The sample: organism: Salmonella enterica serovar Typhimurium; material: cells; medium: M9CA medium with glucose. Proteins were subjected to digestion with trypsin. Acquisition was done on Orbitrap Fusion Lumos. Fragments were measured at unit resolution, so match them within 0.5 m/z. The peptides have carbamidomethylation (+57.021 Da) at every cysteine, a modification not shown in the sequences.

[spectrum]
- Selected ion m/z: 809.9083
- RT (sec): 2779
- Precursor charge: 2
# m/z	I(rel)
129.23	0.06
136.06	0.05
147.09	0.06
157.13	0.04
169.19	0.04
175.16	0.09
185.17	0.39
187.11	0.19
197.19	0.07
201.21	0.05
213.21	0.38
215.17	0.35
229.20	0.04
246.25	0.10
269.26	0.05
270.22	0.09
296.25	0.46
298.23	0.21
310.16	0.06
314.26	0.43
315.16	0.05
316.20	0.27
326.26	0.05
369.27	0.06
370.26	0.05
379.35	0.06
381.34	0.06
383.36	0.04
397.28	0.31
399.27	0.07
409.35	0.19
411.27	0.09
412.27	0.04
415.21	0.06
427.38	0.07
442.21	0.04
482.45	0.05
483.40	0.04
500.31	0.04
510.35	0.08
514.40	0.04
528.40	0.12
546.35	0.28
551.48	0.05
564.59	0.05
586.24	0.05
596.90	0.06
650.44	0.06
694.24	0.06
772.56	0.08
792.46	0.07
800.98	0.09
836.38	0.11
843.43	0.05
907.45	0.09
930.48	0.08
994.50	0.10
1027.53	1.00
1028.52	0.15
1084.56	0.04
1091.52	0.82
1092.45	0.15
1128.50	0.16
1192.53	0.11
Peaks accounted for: 157.13 y1-H2O, 175.16 y1, 185.17 a2, 213.21 b2, 229.20 y2-NH3, 246.25 y2, 296.25 b3-H2O, 314.26 b3, 399.27 a4, 409.35 b4-H2O, 427.38 b4, 500.31 a5, 510.35 b5-H2O, 528.40 b5, 546.35 y10++, 596.90 y11++, 650.44 y5, 800.98 prec-H2O++, 836.38 y7, 907.45 y8, 994.50 y9, 1091.52 y10, 1092.45 y10 isotope, 1192.53 y11
Interpretation: VITLTPSAGEM(ox)QEAR
Estimated confidence: 99%
Calculated monoisotopic mass: 1617.8032 Da
Precursor error: -0.7 ppm
Explained intensity: 50%
Neutral mass: 1617.802 Da
Residues the ladder does not order: V1-I2, G9-E10, M11-E13